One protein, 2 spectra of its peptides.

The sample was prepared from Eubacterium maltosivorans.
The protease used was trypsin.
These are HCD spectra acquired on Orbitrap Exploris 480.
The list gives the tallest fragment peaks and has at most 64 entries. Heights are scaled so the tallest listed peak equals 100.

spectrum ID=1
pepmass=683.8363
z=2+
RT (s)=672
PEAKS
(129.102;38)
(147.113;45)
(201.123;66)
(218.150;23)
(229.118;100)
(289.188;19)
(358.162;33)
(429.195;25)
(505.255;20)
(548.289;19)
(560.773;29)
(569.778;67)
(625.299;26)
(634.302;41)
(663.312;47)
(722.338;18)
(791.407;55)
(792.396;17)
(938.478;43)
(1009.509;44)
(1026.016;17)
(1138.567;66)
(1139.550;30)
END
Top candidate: VEEAFKDQMAAK (0.99)
Explained peaks:
mz,ion
229.118,b2
569.778,y10++
1138.567,y10
201.123,a2
791.407,y7
663.312,y6
147.113,y1
1009.509,y9
938.478,y8
634.302,y11++
129.102,y1-H2O
358.162,b3
560.773,y10-H2O++
625.299,y11-H2O++
429.195,b4
218.150,y2
505.255,y9++
548.289,y5
289.188,y3

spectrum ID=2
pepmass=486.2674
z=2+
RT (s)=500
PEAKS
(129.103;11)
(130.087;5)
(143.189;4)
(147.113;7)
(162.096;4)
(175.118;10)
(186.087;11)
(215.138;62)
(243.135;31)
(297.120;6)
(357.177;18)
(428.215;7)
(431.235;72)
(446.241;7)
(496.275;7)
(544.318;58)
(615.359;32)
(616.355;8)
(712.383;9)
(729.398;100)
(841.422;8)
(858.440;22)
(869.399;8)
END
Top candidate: LENAIGQAR (0.99)
Explained peaks:
mz,ion
729.398,y7
431.235,y4
215.138,a2
544.318,y5
615.359,y6
243.135,b2
858.440,y8
357.177,b3
186.087,internal NA
175.118,y1
841.422,y8-NH3
428.215,b4

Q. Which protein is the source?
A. NADH-quinone oxidoreductase subunit NuoF (CPZ25_006595, A0A4P9C6A1).

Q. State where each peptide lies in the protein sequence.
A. VEEAFKDQMAAK (22-33), LENAIGQAR (236-244).

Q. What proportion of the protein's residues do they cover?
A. Coverage by residue: 21 of 586 (4%).